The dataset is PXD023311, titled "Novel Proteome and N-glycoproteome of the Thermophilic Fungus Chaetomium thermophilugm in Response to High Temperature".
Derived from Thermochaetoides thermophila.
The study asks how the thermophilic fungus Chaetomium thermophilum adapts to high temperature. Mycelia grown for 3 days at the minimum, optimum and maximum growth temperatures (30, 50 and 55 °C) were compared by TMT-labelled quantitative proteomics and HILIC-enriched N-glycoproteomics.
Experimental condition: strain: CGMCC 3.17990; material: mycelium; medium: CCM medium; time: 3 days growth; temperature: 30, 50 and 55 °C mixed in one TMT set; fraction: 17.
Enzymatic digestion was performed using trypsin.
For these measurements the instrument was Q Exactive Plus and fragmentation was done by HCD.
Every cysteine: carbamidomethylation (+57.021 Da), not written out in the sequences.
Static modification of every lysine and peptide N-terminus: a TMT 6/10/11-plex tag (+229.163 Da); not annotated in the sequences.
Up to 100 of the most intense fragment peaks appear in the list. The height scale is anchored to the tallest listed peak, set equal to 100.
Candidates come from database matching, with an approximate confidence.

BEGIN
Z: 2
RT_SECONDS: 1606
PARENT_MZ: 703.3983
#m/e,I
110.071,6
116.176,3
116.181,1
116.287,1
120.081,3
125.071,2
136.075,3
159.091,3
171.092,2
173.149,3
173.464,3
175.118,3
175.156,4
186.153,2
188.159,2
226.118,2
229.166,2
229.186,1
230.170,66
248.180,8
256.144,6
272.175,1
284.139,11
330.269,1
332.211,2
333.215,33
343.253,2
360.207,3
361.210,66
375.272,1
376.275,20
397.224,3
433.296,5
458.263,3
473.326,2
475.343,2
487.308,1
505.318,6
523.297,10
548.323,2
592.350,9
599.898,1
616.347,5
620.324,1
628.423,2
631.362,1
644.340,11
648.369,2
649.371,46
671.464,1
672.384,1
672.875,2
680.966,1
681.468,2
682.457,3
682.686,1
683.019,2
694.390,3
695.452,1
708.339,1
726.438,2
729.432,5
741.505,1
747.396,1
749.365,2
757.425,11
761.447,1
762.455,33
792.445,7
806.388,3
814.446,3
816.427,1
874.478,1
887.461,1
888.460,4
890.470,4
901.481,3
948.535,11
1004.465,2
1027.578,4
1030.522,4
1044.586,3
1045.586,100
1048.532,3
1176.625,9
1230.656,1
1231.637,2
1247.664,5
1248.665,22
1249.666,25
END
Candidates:
1) MPWLGSEK (firm, 99%)
Error: -1.5 ppm | Share of listed intensity explained: 71% | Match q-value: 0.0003 | Neutral mass: 1404.782 Da | Stretches of unproven order: none
Identified fragments: 1045.586 y7, 361.210 b1, 230.170 whole tag, 649.371 y4, 333.215 a1, 762.455 y5, 376.275 y1, 284.139 PW internal, 644.340 b3, 757.425 b4, 948.535 y6, 523.297 y7²⁺, 592.350 y3, 256.144 PW-CO internal, 505.318 y2, 616.347 a3, 729.432 a4, 1030.522 b7, 1027.578 y7-H2O, 458.263 b2, 397.224 PWL internal, 694.390 prec-H2O²⁺, 901.481 b6, 814.446 b5, 159.091 imm. W, 631.362 y4-H2O, 487.308 y2-H2O